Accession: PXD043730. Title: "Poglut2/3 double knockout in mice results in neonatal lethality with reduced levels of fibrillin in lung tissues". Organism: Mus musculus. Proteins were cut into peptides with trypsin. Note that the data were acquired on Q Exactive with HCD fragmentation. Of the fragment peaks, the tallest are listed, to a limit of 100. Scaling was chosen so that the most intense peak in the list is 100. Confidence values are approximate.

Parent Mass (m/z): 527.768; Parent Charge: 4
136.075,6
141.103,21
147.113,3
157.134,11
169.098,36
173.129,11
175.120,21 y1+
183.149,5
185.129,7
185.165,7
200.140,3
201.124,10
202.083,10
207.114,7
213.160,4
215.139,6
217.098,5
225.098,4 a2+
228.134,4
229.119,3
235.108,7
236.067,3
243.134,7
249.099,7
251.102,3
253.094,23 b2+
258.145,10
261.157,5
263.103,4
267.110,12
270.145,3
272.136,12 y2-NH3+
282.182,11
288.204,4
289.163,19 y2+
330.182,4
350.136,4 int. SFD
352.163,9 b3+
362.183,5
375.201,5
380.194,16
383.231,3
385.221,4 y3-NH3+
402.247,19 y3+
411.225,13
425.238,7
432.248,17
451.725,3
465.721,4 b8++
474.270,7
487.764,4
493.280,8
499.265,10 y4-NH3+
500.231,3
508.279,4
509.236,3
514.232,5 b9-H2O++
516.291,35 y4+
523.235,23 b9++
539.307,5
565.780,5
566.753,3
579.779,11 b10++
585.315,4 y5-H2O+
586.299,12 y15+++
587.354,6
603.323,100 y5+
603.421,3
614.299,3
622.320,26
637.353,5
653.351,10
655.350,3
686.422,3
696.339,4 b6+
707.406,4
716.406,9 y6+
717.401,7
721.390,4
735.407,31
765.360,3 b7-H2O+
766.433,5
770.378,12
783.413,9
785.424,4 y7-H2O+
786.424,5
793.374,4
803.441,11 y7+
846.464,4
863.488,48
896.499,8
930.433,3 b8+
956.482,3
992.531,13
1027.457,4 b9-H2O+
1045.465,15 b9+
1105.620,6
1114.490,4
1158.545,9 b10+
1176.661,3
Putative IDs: {"DHVKDTSFDLFSISNINR": "99%"}
Calculated mass: 2107.0334 Da | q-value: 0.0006 | Precursor neutral mass: 2107.043 Da | Termini: one end was not made by the enzyme